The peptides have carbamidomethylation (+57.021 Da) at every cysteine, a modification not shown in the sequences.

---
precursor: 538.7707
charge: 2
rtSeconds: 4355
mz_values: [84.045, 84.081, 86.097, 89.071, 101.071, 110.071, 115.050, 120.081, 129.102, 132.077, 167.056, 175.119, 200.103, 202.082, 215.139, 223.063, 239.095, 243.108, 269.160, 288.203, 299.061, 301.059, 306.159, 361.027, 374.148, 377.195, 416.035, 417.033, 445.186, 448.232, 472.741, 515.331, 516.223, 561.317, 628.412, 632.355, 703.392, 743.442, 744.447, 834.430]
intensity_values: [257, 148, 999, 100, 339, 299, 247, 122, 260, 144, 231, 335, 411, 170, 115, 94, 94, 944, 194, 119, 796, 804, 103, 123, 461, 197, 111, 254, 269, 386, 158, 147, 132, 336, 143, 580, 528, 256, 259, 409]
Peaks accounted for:
- y1 +R, 175.119
- y2 +M, 306.159
- y3 +A, 377.195
- y4 +A, 448.232
- y5 +L, 561.317
- y6 +A, 632.355
- y7 +A, 703.392
- y8 +M, 834.430
- b1 +[Carbamyl]-A, 115.050
- b2 +Q, 243.108
- b3 +M, 374.148
- b4 +A, 445.186
- b5 +A, 516.223
- imm(Q-NH3), 84.045
- imm(L/I), 86.097
- imm(Q), 101.071
First choice: [Carbamyl]-AQMAALAAMR
Est. probability: 0.99
Not ruled out: none in contention
PTMs: carbamylation on the N-terminus | Precursor mass error: +0.2 ppm | Matched intensity: 54% | Source protein: AT-rich interactive domain-containing protein 3A (ARID3A, Q99856) | Protein positions: 57-66 | Species: Homo sapiens | Measured neutral mass: 1075.527 Da | Residues the ladder does not order: none

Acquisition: Source species: Homo sapiens. enzyme=trypsin. The data were collected using HCD fragmentation.